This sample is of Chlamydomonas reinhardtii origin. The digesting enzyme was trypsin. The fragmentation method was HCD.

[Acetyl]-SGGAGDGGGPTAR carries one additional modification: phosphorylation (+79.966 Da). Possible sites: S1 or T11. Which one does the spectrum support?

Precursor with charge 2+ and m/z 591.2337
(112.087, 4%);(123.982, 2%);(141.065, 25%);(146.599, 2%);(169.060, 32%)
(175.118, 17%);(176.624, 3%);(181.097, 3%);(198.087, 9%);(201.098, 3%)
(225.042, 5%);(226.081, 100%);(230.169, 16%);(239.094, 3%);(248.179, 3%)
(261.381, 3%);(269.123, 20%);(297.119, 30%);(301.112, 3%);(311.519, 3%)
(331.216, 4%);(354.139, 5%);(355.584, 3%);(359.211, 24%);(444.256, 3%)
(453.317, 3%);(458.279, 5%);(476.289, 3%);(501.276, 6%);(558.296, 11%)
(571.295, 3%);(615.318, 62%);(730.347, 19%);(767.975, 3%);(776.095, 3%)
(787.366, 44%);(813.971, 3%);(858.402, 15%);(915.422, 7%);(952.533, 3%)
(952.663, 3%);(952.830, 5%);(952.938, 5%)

The ion evidence from y7 at 615.318, y8 at 730.347 and y9 at 787.366 matches a modified S1 and not a modification on T11. The site is S1, that is, [Acetyl]-S[Phospho]GGAGDGGGPTAR.

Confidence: almost certain, 99%
Assigned peaks: immonium R-NH3 (112.087), b2-H3PO4 (169.060), y1 (175.118), b3-H3PO4 (226.081), int(GGGP) (269.123), b4-H3PO4 (297.119), int(GAGD) (301.112), b5-H3PO4 (354.139), y4 (444.256), y5 (501.276), y6 (558.296), y7 (615.318), y8 (730.347), y9 (787.366), y10 (858.402), y11 (915.422)